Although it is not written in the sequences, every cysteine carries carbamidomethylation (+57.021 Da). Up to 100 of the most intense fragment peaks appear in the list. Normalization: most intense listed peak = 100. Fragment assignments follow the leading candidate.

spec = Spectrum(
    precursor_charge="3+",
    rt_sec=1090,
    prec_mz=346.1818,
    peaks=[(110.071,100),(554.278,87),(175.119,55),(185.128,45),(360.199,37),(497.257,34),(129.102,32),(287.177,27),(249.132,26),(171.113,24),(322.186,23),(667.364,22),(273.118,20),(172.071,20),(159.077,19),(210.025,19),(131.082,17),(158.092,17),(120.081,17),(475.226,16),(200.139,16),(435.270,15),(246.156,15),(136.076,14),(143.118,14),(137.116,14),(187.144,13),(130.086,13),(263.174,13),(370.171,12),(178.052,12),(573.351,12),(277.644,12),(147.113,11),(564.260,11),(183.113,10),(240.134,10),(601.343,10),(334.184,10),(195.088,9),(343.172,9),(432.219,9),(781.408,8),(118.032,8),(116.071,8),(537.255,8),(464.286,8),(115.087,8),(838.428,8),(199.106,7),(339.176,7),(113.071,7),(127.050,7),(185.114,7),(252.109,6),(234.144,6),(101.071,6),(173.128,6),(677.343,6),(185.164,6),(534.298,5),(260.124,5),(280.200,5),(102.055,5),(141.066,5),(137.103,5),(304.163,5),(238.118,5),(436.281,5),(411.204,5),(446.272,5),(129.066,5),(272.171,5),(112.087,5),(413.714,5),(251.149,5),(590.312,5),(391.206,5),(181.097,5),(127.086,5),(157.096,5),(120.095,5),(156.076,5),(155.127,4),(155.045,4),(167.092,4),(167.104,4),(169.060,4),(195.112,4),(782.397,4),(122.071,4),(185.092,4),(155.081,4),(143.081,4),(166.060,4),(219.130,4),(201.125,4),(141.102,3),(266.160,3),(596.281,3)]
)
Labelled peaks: H immonium = 110.071; R-NH3 immonium = 112.087; TG-CO internal = 131.082; TG-H2O internal = 141.066; y1-NH3 = 158.092; TG internal = 159.077; GH-CO internal = 167.092; a2 = 171.113; GN internal = 172.071; y1 = 175.119; b2-H2O = 181.097; GH internal = 195.088; b2 = 199.106; b3-H2O = 238.118; y2 = 246.156; y4²⁺ = 249.132; HN internal = 252.109; TGN internal = 273.118; y5²⁺ = 277.644; y6²⁺ = 334.184; b7²⁺ = 339.176; y3-NH3 = 343.172; y3 = 360.199; b4 = 370.171; y7²⁺ = 391.206; y8-NH3²⁺ = 411.204; y4 = 497.257; y5-NH3 = 537.255; y5 = 554.278; y6 = 667.364; b7 = 677.343; y7 = 781.408; y8 = 838.428
Rank 1: PTGNLGHNAR
Conf.: near certain
Mods: none; Elemental formula: C42H69N17O14; Precursor neutral mass: 1035.524 Da; Residues whose order the peaks leave open: P1-T2

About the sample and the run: Organism of origin: Homo sapiens. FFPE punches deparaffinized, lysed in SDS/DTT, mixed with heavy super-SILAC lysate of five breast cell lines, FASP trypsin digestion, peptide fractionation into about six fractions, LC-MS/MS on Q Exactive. Sample conditions: material: breast tumour tissue (FFPE) spiked with super-SILAC mix. Precursor fragmentation: HCD.